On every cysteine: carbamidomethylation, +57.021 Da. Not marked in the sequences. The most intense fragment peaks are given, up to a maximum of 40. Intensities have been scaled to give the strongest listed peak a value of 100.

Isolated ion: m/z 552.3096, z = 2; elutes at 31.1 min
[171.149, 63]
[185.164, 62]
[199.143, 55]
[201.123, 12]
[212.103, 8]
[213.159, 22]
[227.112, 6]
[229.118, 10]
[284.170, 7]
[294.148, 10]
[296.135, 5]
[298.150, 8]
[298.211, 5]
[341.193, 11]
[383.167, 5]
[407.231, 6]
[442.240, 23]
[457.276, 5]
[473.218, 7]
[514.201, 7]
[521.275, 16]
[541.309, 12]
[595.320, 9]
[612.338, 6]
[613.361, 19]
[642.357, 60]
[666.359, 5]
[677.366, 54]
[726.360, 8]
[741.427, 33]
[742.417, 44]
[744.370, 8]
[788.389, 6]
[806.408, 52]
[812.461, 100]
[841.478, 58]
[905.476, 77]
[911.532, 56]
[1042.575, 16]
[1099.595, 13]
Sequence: VVVEGVNIM(+15.99)K
Est. probability: 99%
Competing matches: nothing close
Mods: oxidation on M9
Molecular formula: C48H86N12O15S
Calculated mass: 1102.6056 Da
Observed mass: 1102.605 Da
Explained peaks:
* 171.149 = a2
* 199.143 = b2
* 294.148 = y2
* 298.211 = b3
* 407.231 = y3
* 457.276 = y4-CH4SO
* 521.275 = y4
* 677.366 = y6
* 788.389 = y7-H2O
* 806.408 = y7
* 841.478 = y8-CH4SO
* 905.476 = y8

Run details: Organism of origin: Staphylococcus aureus. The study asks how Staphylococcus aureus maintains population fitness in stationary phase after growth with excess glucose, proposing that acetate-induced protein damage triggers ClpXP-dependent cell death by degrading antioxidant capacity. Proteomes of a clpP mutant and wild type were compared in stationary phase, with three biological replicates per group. The digestion used trypsin. Instrument used: Orbitrap Fusion Lumos.